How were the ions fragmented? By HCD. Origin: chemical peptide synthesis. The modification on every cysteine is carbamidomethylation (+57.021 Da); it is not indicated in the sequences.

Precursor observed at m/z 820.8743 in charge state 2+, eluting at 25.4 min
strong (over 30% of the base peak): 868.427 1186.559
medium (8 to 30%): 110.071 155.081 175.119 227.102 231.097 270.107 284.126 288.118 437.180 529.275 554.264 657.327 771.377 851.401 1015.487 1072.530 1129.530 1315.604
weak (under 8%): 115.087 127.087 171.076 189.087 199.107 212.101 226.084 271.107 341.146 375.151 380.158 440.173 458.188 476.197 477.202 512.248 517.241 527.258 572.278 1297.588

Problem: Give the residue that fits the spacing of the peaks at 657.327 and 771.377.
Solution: The peaks are 114.050 apart, matching asparagine (N) with residue mass 114.043.

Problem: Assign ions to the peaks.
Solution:
* 175.119 = y1 +R
* 529.275 = y5
* 657.327 = y7 +GA
* 771.377 = y8 +N
* 868.427 = y9 +P
* 1015.487 = y10 +F
* 1072.530 = y11 +G
* 1129.530 = y12 +G
* 1186.559 = y13 +G
* 1315.604 = y14 +E
* 512.248 = y5-NH3
* 851.401 = y9-NH3
* 1297.588 = y14-H2O
* 437.180 = b6-H2O
* 127.087 = internal GP-CO
* 155.081 = internal GP
* 199.107 = internal PE-CO
* 212.101 = internal PN
* 227.102 = internal PE
* 284.126 = internal GPE
* 341.146 = internal GGPE

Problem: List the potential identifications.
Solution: GGGGPEGGGFPNGAGPAER (prob. 0.99)

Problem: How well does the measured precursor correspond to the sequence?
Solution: Referenced to the computed m/z of 820.8742, the error is +0.1 ppm.